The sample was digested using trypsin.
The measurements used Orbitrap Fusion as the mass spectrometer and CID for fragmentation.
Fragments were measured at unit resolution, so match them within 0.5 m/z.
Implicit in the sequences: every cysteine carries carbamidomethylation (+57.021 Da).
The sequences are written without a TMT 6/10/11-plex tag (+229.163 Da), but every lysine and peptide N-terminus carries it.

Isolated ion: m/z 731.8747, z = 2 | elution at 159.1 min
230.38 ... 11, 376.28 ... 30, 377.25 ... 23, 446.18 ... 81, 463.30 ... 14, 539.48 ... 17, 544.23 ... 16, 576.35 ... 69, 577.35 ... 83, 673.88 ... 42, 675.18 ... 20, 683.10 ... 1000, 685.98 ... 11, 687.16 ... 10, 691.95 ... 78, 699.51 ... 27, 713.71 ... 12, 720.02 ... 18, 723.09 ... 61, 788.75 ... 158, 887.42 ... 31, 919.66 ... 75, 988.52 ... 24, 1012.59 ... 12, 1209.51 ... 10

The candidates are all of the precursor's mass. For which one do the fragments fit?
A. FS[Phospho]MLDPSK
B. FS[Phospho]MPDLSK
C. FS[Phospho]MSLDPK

B fits best. b and y ions matched to peaks: 7 for A, 9 for B and 6 for C.

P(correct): 99%
Fragment annotation: y1 at 376.28, y2 at 463.30, y3 at 576.35, y5 at 788.75, y6 at 919.66, b2 at 544.23, b5 at 887.42, y7-H3PO4 at 988.52, b2-H3PO4 at 446.18, b3-H3PO4 at 577.35, prec-H3PO4++ at 683.10, prec-H2O++ at 723.09